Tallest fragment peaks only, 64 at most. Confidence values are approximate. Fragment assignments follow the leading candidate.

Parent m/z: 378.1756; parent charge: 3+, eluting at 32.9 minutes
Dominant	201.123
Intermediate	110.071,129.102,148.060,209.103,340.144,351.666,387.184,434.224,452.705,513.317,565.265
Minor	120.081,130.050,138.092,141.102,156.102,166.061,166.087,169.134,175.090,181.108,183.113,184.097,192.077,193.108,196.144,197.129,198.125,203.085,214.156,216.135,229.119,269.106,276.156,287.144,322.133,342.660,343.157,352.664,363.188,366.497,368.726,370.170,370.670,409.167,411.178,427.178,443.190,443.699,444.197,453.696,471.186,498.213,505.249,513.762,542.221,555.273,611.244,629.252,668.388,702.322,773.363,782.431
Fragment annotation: y1 +E at 148.06 | y2 +K at 276.16 | y3 +S at 363.19 | y4 +A at 434.22 | y5 +M at 565.27 | y6 +H at 702.32 | y6 2+ at 351.67 | y7 +A at 773.36 | y7 2+ at 387.18 | y8 2+ +M at 452.71 | b2 +DL at 229.12 | y1-H2O at 130.05 | y4-NH3 2+ at 209.10 | y6-H2O 2+ at 342.66 | y8-H2O 2+ at 443.70 | a2 at 201.12 | internal MA-CO at 175.09 | internal SK-H2O at 198.13 | internal MA at 203.09 | internal SK at 216.14 | internal HM at 269.11 | internal MAH at 340.14 | internal AHMA at 411.18 | internal HMAS at 427.18 | internal MAHM at 471.19 | imm. H at 110.07
Ranked matches:
1. DLMAHMASKE 99%
Formula: C46H77N13O16S2
Precursor mass error: -0.3 ppm
Matched intensity: 68%
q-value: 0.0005
Protein: Glyceraldehyde-3-phosphate dehydrogenase (GAPDH, P04406)
Order not fixed by the main ion series: D1-L2

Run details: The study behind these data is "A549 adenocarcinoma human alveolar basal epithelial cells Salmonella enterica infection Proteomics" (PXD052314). The study covers Escherichia coli and Homo sapiens. Sample conditions: strain: A549; material: cells. The spectra come from peptides that were not subjected to protease digestion. Setup: Orbitrap Exploris 480, HCD.